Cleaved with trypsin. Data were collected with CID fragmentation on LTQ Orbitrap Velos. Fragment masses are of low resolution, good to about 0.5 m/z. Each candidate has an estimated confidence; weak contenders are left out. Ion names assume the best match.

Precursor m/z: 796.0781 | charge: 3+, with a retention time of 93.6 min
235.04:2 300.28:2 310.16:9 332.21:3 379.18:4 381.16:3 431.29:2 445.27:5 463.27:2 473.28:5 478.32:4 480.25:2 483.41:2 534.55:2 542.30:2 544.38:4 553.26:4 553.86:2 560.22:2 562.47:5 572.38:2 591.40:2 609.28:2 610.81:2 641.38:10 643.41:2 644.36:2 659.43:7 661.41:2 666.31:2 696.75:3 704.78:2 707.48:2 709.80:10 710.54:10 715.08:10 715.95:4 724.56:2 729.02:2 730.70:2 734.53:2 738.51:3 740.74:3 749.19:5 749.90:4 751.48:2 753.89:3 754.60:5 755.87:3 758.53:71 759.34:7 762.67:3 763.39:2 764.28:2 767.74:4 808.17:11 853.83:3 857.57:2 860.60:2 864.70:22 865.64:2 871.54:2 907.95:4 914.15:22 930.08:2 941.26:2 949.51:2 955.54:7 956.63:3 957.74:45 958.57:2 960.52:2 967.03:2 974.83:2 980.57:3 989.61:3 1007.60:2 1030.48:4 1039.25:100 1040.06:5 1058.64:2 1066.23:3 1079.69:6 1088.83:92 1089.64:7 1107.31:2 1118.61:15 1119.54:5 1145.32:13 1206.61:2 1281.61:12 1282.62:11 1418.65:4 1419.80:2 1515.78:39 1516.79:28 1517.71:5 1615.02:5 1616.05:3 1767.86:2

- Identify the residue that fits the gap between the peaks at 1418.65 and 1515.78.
  The gap equals 97.13 and corresponds to proline (P), which has a residue mass of 97.05.

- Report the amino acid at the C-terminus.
  K, that is, lysine.

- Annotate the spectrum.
  310.16 y2, 473.28 b4, 478.32 y7++, 542.30 b5-H2O, 544.38 b10-H2O++, 572.38 y4, 641.38 y9++ or b6-H2O, 659.43 b6, 709.80 y10++, 754.60 b7-H2O, 758.53 y11++, 808.17 y12++, 864.70 y13++, 871.54 b8, 907.95 b15++, 914.15 y14++, 955.54 y7, 956.63 y7 13C, 957.74 y15++, 980.57 b16-H2O++, 989.61 b16++, 1039.25 y16++ or b17++, 1088.83 y17++, 1118.61 y8, 1119.54 y8 13C, 1145.32 y18++, 1281.61 y9, 1282.62 y9 13C, 1418.65 y10, 1419.80 y10 13C, 1515.78 y11, 1516.79 y11 13C

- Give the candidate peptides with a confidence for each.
  - PLVYSVIVPHYYYGYYVYK [0.99]

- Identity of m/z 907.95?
  m/z 907.95 is assigned as b15++, that is, the first 15 residues (PLVYSVIVPHYYYGY), charge 2+.